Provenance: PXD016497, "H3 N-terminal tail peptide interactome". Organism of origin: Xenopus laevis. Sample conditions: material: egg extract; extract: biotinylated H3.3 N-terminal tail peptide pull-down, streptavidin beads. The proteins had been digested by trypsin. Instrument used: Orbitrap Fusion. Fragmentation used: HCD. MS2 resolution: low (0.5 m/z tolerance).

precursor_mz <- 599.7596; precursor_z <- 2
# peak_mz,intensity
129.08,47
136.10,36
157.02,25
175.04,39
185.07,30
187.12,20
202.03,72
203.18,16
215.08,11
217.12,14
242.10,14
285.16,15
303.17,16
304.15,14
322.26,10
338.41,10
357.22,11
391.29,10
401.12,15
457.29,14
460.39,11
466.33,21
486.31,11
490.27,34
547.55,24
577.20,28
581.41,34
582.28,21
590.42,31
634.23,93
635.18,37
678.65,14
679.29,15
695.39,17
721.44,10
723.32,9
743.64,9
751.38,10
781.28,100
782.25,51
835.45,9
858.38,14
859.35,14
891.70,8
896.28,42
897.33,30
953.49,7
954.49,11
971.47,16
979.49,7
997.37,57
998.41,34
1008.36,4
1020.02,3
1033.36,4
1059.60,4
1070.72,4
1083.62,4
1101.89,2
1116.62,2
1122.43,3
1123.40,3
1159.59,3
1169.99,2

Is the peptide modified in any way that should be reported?
Negative.

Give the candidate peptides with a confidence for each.
#1 SNTDFGSWER (99%)

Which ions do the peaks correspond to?
- 157.02: y1-H2O
- 175.04: y1
- 185.07: b2-NH3
- 202.03: b2
- 285.16: b3-H2O
- 303.17: b3
- 304.15: y2
- 391.29: y6 2+
- 401.12: b4-NH3
- 490.27: y3
- 577.20: y4
- 590.42: p-H2O 2+
- 634.23: y5
- 635.18: y5 13C
- 781.28: y6
- 782.25: y6 13C
- 896.28: y7
- 897.33: y7 13C
- 979.49: y8-H2O
- 997.37: y8
- 998.41: y8 13C

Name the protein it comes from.
Tuftelin-interacting protein 11 (tfip11, Q66J74), residues 134 to 143 (not unique: other genes encoding it, 1).

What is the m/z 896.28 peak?
The peak at m/z 896.28 belongs to y7, i.e. the last 7 residues (DFGSWER), charge 1+.

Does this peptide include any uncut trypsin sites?
Zero missed sites.

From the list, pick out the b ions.
b2 and b3.